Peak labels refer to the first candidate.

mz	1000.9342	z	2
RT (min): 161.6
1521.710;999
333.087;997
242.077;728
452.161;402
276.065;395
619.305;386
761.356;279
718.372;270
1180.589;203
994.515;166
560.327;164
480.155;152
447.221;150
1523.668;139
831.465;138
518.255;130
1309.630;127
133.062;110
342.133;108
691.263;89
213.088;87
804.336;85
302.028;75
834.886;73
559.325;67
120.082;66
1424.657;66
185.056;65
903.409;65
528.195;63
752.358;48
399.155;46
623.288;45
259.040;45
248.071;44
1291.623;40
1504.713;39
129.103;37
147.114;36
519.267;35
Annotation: y1 (147.114), y4 (447.221), y5 (518.255), y6 (619.305), y7 (718.372), y8 (831.465), y9 (994.515), y11 (1180.589), y12 (1309.630), y13 (1424.657), y14 (1521.710), y14^2+ (761.356), y15^2+ (834.886), b2 (276.065), b3 (333.087), b4 (480.155), y1-H2O (129.103), y12-H2O (1291.623), y14-H2O^2+ (752.358), a2 (248.071), a4 (452.161), internal PD (213.088), internal PDE (342.133), internal PDEGE (528.195), immonium F (120.082)
Top hit: DC[Carbamidomethyl]GFPDEGEYIVTAGQDK
Est. probability: 99%
Other possibilities: n/a
Mods: carbamidomethylation on C2
Calculated monoisotopic mass: 1999.8469 Da
Precursor mass error: +3.5 ppm
Bonds covered: 13 of 17
Species: Homo sapiens

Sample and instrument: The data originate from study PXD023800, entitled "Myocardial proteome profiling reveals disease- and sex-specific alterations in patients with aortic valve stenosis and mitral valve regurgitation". In terms of species, the sample is from Homo sapiens. Left ventricular myocardial biopsies from patients with aortic valve stenosis, mitral valve regurgitation and healthy donor hearts were profiled by label-free proteomics to find disease- and sex-specific protein changes. Individual samples were measured on an Orbitrap Fusion, and a pooled reference peptide mix from all groups was measured on a Q Exactive HF-X. Protein cleavage by trypsin. MS/MS fragmentation: HCD.